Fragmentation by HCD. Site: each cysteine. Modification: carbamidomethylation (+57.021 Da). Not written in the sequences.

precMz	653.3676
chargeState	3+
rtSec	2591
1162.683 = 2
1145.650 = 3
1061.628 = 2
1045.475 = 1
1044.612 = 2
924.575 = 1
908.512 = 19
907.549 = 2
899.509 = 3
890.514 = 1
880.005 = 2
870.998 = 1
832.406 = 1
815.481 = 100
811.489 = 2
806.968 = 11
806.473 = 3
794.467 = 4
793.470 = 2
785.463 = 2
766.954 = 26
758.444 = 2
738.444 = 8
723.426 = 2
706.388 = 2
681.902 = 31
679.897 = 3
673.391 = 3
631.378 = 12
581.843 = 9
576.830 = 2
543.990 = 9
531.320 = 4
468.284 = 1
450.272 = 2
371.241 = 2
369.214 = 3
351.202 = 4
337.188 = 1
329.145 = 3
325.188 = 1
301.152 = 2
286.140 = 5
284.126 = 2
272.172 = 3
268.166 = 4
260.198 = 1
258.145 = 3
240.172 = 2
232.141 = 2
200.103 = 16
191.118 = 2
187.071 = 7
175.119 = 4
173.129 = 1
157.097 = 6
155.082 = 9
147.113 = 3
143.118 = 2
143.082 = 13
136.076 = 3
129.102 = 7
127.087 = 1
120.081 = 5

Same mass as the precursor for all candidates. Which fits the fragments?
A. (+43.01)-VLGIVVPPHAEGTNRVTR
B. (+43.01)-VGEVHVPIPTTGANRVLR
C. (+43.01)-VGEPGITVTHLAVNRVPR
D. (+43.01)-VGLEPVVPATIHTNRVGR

Final answer: C, (+43.01)-VGEPGITVTHLAVNRVPR. Matched b and y ion counts: 3 for A, 8 for B, 19 for C and 6 for D.

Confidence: very strong
Fragment annotation: [(127.087, "int(PG-CO)"), (143.082, "b1"), (155.082, "int(PG)"), (175.119, "y1"), (187.071, "int(GE)"), (200.103, "b2"), (268.166, "int(PGI)"), (272.172, "y2"), (284.126, "int(GEP)"), (301.152, "a3"), (329.145, "b3"), (369.214, "int(PGIT)"), (371.241, "y3"), (468.284, "int(PGITV)"), (531.320, "y9^2"), (543.990, "y15^3"), (581.843, "y10^2"), (631.378, "y11^2"), (673.391, "y12-NH3^2"), (681.902, "y12^2"), (723.426, "y6-NH3"), (738.444, "y13^2"), (758.444, "y14-NH3^2"), (766.954, "y14^2"), (794.467, "y7-NH3"), (806.473, "y15-H2O^2"), (806.968, "y15-NH3^2"), (811.489, "y7"), (815.481, "y15^2"), (870.998, "y16-H2O^2"), (880.005, "y16^2"), (899.509, "y17-H2O^2"), (907.549, "y8-NH3"), (908.512, "y17^2"), (924.575, "y8"), (1044.612, "y9-NH3"), (1061.628, "y9"), (1145.650, "y10-NH3"), (1162.683, "y10")]